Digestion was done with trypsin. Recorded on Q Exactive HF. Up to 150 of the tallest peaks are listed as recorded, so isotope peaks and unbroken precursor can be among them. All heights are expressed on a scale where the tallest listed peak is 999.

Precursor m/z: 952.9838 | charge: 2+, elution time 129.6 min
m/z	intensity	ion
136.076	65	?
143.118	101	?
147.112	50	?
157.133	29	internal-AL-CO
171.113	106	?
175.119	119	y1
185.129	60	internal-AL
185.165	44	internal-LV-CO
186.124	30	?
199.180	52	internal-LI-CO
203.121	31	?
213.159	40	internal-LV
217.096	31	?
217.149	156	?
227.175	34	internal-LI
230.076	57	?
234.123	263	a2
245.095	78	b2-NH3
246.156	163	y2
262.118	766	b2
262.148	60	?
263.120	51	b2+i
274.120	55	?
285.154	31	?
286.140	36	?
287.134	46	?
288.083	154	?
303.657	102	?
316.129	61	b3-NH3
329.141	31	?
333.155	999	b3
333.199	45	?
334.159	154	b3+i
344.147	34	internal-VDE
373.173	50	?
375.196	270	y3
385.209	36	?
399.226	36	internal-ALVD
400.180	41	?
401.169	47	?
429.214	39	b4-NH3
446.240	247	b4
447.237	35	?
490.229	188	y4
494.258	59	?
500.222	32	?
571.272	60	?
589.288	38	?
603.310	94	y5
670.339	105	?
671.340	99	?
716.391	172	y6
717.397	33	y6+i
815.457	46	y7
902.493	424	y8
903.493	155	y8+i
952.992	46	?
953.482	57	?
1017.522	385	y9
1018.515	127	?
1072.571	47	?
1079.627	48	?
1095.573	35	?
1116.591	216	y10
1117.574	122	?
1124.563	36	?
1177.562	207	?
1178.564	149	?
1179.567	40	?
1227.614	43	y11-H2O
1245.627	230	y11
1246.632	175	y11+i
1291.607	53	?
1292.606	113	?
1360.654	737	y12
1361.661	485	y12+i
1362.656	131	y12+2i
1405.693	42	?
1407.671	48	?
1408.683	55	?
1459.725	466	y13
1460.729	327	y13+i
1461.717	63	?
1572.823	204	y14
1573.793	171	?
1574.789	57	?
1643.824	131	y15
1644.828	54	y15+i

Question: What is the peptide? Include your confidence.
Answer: NFALVDEVDSVLIDEAR (confidence 0.99)

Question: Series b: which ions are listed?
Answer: b2, b3 and b4.

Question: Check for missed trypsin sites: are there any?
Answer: Zero missed sites.

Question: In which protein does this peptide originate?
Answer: Protein translocase subunit SecA (secA, Q8DSF0), residues 202 to 218.

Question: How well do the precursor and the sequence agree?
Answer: The calculated value is m/z 952.9836, and the resulting error is +0.2 ppm.